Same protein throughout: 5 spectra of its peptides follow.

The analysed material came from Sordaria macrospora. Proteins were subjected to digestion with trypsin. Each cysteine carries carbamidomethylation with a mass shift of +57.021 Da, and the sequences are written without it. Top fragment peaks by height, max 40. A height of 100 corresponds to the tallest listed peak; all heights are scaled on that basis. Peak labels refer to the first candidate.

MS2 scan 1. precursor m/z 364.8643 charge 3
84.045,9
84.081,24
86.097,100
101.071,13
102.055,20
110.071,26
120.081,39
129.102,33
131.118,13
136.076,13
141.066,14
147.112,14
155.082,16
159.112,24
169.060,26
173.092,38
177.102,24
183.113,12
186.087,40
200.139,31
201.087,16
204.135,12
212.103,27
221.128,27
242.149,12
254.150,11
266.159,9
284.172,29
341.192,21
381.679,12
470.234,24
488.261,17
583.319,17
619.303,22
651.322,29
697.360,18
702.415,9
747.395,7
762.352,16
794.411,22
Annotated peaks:
y1 147.112
y2 284.172
y4 470.234
y5 583.319
y6 697.360
y7 794.411
b2 186.087
y1-H2O 129.102
y2-H2O 266.159
b2-NH3 169.060
Imm-K-NH3 84.081
Imm-L/I 86.097
Imm-H 110.071
ID: ANLPNLADHK
Reliability: 0.99

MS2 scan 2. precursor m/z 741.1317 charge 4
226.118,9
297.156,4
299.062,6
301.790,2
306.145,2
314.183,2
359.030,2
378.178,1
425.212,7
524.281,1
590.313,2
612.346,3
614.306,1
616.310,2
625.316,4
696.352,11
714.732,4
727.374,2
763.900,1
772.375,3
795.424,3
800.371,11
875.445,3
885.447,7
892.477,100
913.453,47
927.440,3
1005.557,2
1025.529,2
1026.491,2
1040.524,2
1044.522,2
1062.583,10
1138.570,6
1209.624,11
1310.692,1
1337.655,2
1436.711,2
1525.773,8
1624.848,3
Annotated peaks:
y5 625.316
y6 696.352
y7 795.424
y8 892.477
y9 1005.557
y10 1062.583
y12 1310.692
y15 1525.773
y16 1624.848
b6 800.371
b7 913.453
b9 1138.570
b10 1209.624
b11 1337.655
b12 1436.711
y8-NH3 875.445
a6 772.375
int PQ 226.118
int PQA 297.156
int TFG 306.145
int PQAQ 425.212
int PQAQV 524.281
ID: WDDRNILPQAQVGSATFGIPVAANQHR
Reliability: 0.99

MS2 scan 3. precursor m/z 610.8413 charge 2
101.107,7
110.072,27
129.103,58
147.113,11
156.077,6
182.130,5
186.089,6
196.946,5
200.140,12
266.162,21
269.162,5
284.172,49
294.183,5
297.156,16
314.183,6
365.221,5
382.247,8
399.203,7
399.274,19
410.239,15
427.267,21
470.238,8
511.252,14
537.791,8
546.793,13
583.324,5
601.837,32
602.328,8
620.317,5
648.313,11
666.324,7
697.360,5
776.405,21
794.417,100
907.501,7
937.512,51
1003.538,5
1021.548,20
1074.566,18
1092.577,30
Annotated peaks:
y1 147.113
y2 284.172
y3 399.203
y4 470.238
y5 583.324
y6 697.360
y7 794.417
y8 907.501
y9 1021.548
y10 1092.577
y10^2 546.793
b2 200.140
b3 314.183
b4 427.267
b9 937.512
b10 1074.566
b10^2 537.791
y1-H2O 129.103
y2-H2O 266.162
y7-H2O 776.405
y9-H2O 1003.538
b2-H2O 182.130
b3-NH3 297.156
b4-NH3 410.239
a1 101.107
a4 399.274
prec-H2O^2 601.837
prec-NH3^2 602.328
int AN 186.089
int PNLAD 511.252
int PNLADH 648.313
Imm-H 110.072
ID: KANLPNLADHK
Reliability: 0.99

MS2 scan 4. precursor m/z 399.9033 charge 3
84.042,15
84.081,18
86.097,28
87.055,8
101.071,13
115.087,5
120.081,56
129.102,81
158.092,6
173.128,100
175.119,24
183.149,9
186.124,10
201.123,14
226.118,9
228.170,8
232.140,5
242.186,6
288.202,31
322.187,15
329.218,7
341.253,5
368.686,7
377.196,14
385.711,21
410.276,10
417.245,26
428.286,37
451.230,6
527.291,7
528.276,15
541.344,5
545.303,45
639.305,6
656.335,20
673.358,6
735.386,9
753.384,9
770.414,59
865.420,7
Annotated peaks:
y1 175.119
y2 288.202
y3 417.245
y4 545.303
y5 673.358
y6 770.414
y6^2 385.711
b2 201.123
b3 329.218
b4 428.286
y1-NH3 158.092
y4-H2O 527.291
y4-NH3 528.276
y5-NH3 656.335
y6-NH3 753.384
y6-NH3^2 377.196
b4-H2O 410.276
a2 173.128
int PQ 226.118
int KV 228.170
int LK 242.186
int LKV 341.253
Imm-K-NH3 84.081
Imm-L/I 86.097
Imm-Q 101.071
ID: SLKVPQQELR
Reliability: 0.99

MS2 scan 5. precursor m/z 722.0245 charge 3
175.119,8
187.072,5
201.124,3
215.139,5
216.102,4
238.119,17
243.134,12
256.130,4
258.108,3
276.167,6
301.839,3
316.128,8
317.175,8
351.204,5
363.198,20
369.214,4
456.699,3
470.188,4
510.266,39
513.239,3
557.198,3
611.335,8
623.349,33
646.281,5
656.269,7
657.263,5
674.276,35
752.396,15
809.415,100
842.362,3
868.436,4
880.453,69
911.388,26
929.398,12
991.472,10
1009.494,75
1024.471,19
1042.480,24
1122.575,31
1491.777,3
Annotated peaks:
y1 175.119
y2 276.167
y3 363.198
y4 510.266
y5 623.349
y6 752.396
y7 809.415
y8 880.453
y9 1009.494
y10 1122.575
b2 316.128
b6 674.276
b8 842.362
b9 929.398
b10 1042.480
b5-H2O 557.198
b6-H2O 656.269
b9-H2O 911.388
b10-H2O 1024.471
a6 646.281
int EG 187.072
int SI 201.124
int IE-CO 215.139
int PAS-H2O 238.119
int IE 243.134
int PAS 256.130
int EAG 258.108
int PASI 369.214
int PASIIE 611.335
ID: WEGSDVPASIIEAGELFSTR
Reliability: 0.99

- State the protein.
  PRO22 (pro22, A0A8S8ZZ05).

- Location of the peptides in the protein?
  KANLPNLADHK (213-223), ANLPNLADHK (214-223), WDDRNILPQAQVGSATFGIPVAANQHR (332-358), WEGSDVPASIIEAGELFSTR (537-556), SLKVPQQELR (926-935).

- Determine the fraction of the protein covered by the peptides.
  They account for 68 of the protein's 1120 residues (6%).